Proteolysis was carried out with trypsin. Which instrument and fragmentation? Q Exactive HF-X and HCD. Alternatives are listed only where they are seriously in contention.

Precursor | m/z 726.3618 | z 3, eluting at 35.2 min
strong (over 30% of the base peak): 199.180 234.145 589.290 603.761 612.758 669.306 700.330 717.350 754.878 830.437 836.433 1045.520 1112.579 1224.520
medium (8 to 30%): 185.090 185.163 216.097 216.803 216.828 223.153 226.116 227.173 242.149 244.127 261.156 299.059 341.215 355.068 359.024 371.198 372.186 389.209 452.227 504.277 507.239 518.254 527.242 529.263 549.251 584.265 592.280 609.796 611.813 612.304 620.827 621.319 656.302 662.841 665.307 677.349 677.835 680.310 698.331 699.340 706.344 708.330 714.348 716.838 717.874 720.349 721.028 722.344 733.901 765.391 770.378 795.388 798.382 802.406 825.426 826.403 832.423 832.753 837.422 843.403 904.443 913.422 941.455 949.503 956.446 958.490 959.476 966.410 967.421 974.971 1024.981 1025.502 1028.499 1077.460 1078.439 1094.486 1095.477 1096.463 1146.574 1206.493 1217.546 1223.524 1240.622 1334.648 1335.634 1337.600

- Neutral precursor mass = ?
  2176.064 Da = 3 × (m/z − 1.00728).

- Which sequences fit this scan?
  QTEDKLQSTTSQLQAEQNK
Estimated confidence: 0.99

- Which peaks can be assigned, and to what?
  261.156 y2+, 389.209 y3+, 518.254 y4+, 589.290 y5+, 717.350 y6+, 830.437 y7+, 958.490 y8+, 1045.520 y9+, 1146.574 y10+, 1334.648 y12+, 244.127 y2-NH3+, 372.186 y3-NH3+, 699.340 y6-H2O+, 700.330 y6-NH3+, 941.455 y8-NH3+, 1028.499 y9-NH3+, 584.265 b5-H2O+, 698.331 b6-NH3+, 913.422 b8-NH3+, 665.307 b12-H2O++, 722.344 b13-NH3++, 720.349 precursor-H2O+++
Probable second peptide in the scan: VIQYLAHVASSHK (2+), giving 341.215 b3+, 504.277 b4+, 836.433 y8+, 1112.579 y10+